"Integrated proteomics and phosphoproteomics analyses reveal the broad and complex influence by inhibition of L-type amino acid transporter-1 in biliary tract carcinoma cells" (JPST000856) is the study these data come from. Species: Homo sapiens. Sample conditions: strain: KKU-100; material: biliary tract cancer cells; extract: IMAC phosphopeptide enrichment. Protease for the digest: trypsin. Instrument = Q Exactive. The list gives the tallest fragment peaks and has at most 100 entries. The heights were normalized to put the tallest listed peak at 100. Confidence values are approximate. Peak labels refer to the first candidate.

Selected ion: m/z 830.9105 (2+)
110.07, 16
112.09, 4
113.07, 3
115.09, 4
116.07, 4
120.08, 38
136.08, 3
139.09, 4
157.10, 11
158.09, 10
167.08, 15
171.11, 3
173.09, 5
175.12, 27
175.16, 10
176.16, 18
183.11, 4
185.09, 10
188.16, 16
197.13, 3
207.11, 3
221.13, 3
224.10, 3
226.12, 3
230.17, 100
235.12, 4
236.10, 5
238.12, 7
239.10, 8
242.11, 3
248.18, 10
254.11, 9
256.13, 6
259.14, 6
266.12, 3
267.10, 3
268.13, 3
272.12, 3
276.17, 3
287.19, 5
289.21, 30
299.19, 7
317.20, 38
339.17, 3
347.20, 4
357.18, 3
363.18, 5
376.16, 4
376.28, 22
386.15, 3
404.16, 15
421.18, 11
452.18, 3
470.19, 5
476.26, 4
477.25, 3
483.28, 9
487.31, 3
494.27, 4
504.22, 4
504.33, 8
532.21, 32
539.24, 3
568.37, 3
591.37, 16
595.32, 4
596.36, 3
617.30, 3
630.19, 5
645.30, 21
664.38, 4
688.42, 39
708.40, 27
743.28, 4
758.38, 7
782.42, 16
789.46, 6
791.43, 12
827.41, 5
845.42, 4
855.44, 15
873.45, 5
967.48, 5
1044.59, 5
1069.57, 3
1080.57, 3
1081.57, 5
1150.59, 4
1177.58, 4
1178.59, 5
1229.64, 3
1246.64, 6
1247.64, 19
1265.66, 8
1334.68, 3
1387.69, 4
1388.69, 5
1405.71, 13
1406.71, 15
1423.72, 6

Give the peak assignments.
112.09 imm(R-NH3); 120.08 imm(F); 158.09 y1-NH3; 175.12 y1; 230.17 intact tag; 259.14 y2-NH3; 276.17 y2; 289.21 a1; 317.20 b1; 347.20 y3; 476.26 y4-H2O; 477.25 y4-NH3; 483.28 b3-H3PO4; 494.27 y4; 595.32 y5; 596.36 b4-H3PO4; 708.40 y6; 855.44 b7-H3PO4; 967.48 y9; 1069.57 b9-H3PO4; 1080.57 y10; 1246.64 y12-H3PO4

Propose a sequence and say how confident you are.
(+229.16)-SPS(+79.97)LGSDLTFATR
Estimated confidence: 90%
Lower-ranked matches: (+229.16)-S(+79.97)PSLGSDLTFATR (5%)
Positional isomers that this scan does not fully resolve.